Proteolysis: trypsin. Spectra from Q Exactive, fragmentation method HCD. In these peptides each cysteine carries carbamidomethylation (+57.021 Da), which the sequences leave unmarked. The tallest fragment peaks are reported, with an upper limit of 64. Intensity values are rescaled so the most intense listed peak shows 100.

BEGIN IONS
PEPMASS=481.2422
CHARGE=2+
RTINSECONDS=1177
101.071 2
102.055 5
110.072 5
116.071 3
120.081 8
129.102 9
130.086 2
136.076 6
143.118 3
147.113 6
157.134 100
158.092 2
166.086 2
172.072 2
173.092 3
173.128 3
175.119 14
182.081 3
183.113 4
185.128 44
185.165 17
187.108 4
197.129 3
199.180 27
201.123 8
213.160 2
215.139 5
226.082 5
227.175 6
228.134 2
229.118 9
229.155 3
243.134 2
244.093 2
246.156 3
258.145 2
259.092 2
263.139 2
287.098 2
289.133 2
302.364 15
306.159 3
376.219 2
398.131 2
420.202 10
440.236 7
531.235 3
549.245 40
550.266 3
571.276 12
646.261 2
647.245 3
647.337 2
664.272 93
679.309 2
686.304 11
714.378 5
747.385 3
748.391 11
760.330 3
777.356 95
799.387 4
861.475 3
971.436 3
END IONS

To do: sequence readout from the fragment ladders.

The 2+ precursor at m/z 481.2422 corresponds to a neutral mass of 960.470 Da.

We read the y series from the C-terminus, starting from water plus a proton (19.018):
y1 175.119: +156.101 = R
y2 306.159: +131.040 = M
y3 420.202: +114.043 = N
y4 549.245: +129.043 = E
y5 664.272: +115.027 = D
y6 777.356: +113.084 = L/I
Delta (MH+ - last y): 184.12 = maybe A + L/I; order not shown

That gives {184.12}LDENMR; these steps do not settle the rest. L stands for leucine or isoleucine, which have the same mass.

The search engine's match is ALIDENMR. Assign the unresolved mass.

184.12: AL, 184.121 by calculation
Peptide mass: 960.470 Da (calculated).

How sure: 0.99
Peak assignments:
* 157.13 = a2
* 777.36 = y6
* 664.27 = y5
* 185.13 = b2
* 549.25 = y4
* 199.18 = internal LI-CO
* 175.12 = y1
* 420.20 = y3
* 229.12 = internal ID
* 201.12 = internal ID-CO
* 227.18 = internal LI
* 102.06 = immonium E
* 226.08 = internal EN-H2O
* 306.16 = y2
* 647.25 = y5-NH3
* 760.33 = y6-NH3
* 531.24 = y4-H2O
* 646.26 = y5-H2O
* 158.09 = y1-NH3
* 244.09 = internal EN
* 289.13 = y2-NH3